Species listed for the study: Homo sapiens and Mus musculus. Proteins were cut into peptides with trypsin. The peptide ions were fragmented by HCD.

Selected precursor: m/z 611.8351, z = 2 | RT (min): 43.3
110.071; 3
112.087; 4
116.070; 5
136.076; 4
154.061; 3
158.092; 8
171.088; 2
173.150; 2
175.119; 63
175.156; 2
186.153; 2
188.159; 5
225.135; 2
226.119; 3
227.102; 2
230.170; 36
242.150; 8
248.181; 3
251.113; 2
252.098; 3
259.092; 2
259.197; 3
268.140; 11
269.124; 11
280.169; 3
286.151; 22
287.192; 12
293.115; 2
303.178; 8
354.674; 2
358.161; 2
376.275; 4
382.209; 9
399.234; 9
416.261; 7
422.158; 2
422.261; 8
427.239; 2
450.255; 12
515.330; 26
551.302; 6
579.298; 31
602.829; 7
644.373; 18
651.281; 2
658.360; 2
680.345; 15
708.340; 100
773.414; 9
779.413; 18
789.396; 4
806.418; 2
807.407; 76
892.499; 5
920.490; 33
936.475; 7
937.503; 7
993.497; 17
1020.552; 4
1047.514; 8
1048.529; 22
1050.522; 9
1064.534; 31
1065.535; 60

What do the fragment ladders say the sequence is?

For the precursor at m/z 611.8351 in charge state 2+, the neutral mass is 1221.656 Da.

y ladder from the C-terminus, baseline water + proton = 19.018:
y1 175.119: +156.101 = R
y2 303.178: +128.059 = Q
y3 416.261: +113.083 = L/I
y4 515.330: +99.069 = V
y5 644.373: +129.043 = E
y6 773.414: +129.041 = E
y7 936.475: +163.061 = Y
Last y ion to MH+: 286.19 = G with the terminal +229.16

b series, read from the N-terminus, starting from a proton (1.007):
b1 287.192: +286.185 = G with the terminal +229.16
b2 450.255: +163.063 = Y
b3 579.298: +129.043 = E
b4 708.340: +129.042 = E
b5 807.407: +99.067 = V
b6 920.490: +113.083 = L/I
Whole peptide (MH+, less water) minus the last b ion: 284.16 = a mass that would fit Q + R

Match = [+229.1629]-GYEEVLQR, mass (calc.) = 1221.656 Da. Telling L from I takes more than these masses.

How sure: 99%
Assignments: 112.087 [imm R-17], 136.076 [imm Y], 158.092 [y1-17], 175.119 [y1], 230.170 [tag ion], 242.150 [int(LQ)], 259.092 [int(EE)], 259.197 [a1], 286.151 [y2-17], 287.192 [b1], 293.115 [int(YE)], 303.178 [y2], 358.161 [int(EEV)], 399.234 [y3-17], 416.261 [y3], 422.158 [int(YEE)], 422.261 [a2], 450.255 [b2], 515.330 [y4], 551.302 [a3], 579.298 [b3], 602.829 [p-18^2], 644.373 [y5], 680.345 [a4], 708.340 [b4], 773.414 [y6], 779.413 [a5], 789.396 [b5-18], 807.407 [b5], 892.499 [a6], 920.490 [b6], 936.475 [y7]